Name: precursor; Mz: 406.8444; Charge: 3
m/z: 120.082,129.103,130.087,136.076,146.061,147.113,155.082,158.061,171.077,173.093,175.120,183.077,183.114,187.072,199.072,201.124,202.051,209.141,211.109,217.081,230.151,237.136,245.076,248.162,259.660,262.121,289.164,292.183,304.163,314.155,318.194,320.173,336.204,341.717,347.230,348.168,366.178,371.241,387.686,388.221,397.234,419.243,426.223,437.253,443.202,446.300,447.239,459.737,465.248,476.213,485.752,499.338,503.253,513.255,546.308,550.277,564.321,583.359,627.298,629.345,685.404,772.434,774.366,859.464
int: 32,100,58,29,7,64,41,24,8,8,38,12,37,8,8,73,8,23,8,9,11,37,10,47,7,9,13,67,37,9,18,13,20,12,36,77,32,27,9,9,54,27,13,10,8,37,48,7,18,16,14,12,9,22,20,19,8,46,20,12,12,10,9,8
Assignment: EADEFNSHNR
Conf.: very likely
Modified residues: none | Chemical formula: C49H71N17O20 | Monoisotopic mass: 1217.5061 Da | Error: +4.3 ppm | Neutral mass: 1217.511 Da | Order taken from the database: E1-E4
Marked peaks: 120.082 -> F immonium; 173.093 -> a2; 175.120 -> y1; 183.077 -> b2-H2O; 289.164 -> y2; 314.155 -> y5^2; 387.686 -> y6^2; 426.223 -> y3; 443.202 -> y7-H2O^2; 513.255 -> y4; 627.298 -> y5; 774.366 -> y6

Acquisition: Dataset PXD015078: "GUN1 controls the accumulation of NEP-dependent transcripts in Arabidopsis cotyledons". The sample derives from Arabidopsis thaliana. Recorded for this sample: strain: Col-0; genotype: wild type; material: seedlings (cotyledons); treatment: lincomycin; time: 6 days after sowing; extract: soluble protein fraction. The digesting enzyme was trypsin. The mass spectrometer used for acquisition was Q Exactive.